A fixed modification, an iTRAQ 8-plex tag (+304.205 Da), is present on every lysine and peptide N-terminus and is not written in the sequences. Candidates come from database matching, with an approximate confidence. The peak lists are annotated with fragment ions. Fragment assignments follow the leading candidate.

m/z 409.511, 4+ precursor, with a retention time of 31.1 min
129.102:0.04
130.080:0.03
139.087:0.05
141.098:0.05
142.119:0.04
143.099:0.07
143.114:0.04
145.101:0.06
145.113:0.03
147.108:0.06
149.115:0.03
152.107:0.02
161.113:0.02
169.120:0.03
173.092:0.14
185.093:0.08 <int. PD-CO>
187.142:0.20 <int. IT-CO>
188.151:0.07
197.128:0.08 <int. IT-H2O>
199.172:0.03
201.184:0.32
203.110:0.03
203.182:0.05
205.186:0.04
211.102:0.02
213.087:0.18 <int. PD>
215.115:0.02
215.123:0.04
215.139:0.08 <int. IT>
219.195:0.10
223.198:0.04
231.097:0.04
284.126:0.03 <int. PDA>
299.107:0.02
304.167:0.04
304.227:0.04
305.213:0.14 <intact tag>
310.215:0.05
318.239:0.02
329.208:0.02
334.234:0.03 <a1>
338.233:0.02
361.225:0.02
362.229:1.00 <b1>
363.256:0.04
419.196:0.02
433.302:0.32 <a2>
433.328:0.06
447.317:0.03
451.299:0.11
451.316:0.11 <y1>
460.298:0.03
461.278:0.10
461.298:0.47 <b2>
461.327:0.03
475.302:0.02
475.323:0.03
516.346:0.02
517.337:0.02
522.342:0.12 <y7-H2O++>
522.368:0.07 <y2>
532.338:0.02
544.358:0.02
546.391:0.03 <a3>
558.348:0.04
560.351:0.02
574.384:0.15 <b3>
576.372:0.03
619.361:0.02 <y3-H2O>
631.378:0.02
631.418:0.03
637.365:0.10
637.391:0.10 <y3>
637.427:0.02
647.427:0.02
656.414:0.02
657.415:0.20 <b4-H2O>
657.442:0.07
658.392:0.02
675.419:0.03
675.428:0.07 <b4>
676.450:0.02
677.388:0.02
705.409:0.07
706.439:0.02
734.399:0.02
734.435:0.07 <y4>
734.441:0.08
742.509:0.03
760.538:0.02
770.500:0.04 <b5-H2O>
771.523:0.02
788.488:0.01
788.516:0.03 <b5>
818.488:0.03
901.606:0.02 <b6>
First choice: GVITILPDAK (confidence 0.99)
Chemical formula: C61[13C]14H131N17[15N]2O20
Monoisotopic mass: 1634.0228 Da
Explained intensity: 54%
Backbone bonds with an ion: 9 of 9
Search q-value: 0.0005
From protein: Inosine-5-monophosphate dehydrogenase (TEU_07645, A0A097QUQ9)
Neutral mass: 1634.015 Da
Order not fixed by the main ion series: none

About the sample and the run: The origin of the sample is Thermococcus eurythermalis. The proteome of the piezophilic hyperthermophilic archaeon Thermococcus eurythermalis A501 was profiled to study cross-stress adaptation. This dataset covers pH adaptation: cells grown at low pH (pH 4) or high pH (pH 9), compared with optimal conditions (85°C, pH 7, 2.3% NaCl), with four replicate cultures per condition quantified by 8-plex iTRAQ. Experimental condition: strain: A501; material: cells; medium: Thermococcales rich medium; time: mid-exponential phase; mixed conditions: pH 4, pH 7 (control), pH 9; genome: CP008887-CP008888. Proteins were digested with trypsin. Spectra from TripleTOF 5600.